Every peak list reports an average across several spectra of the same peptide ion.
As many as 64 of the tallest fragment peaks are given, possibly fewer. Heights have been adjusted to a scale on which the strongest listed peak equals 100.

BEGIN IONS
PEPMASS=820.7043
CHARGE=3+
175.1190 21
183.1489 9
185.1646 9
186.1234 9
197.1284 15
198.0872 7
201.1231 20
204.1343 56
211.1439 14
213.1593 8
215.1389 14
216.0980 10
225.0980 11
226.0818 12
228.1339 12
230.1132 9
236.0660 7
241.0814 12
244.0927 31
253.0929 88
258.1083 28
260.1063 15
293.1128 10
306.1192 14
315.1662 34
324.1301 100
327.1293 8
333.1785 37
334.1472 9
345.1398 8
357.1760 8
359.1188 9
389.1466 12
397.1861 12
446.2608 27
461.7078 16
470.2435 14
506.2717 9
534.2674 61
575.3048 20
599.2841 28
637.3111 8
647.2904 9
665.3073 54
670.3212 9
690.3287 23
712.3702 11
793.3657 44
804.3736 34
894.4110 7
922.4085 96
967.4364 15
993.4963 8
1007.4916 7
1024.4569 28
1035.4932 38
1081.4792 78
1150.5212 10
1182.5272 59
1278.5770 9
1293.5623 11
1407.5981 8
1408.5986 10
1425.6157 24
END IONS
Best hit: DHAPLMQEIN[Deamidated]QTGGYNDEIEGK, 99%
Source protein: ATP synthase subunit alpha (atpA, P0ABB0) | Taxon: Escherichia coli | Stretches of unproven order: D1-H2, P4-L5, G21-K22
Annotated peaks: 204.13 is y2, 333.18 is y3, 446.26 is y4, 575.30 is y5, 690.33 is y6, 804.37 is y7, 967.44 is y8, 1024.46 is y9, 1081.48 is y10, 1182.53 is y11, 1425.62 is y13, 253.09 is b2, 324.13 is b3, 534.27 is b5, 665.31 is b6, 793.37 is b7, 397.19 is b7 2+, 922.41 is b8, 461.71 is b8 2+, 1035.49 is b9, 1150.52 is b10, 1278.58 is b11, 186.12 is y2-H2O, 315.17 is y3-H2O, 1293.56 is y12-NH3, 1407.60 is y13-H2O, 1408.60 is y13-NH3, 306.12 is b3-H2O, 647.29 is b6-H2O, 225.10 is a2, 506.27 is a5, 637.31 is a6, 894.41 is a8, 1007.49 is a9, 183.15 is internal PL-CO, 198.09 is internal TGG-H2O, 211.14 is internal PL, 216.10 is internal TGG, 230.11 is internal QT, 244.09 is internal N[Deamidated]Q, 258.11 is internal QE, 260.11 is internal MQ, 327.13 is internal N[Deamidated]QT-H2O, 345.14 is internal N[Deamidated]QT, 357.18 is internal IN[Deamidated]Q, 359.12 is internal NDE, 389.15 is internal MQE, 470.24 is internal PLMQ, 599.28 is internal PLMQE, 712.37 is internal PLMQEI

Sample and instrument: organism=Escherichia coli. Ion dissociation was performed by HCD.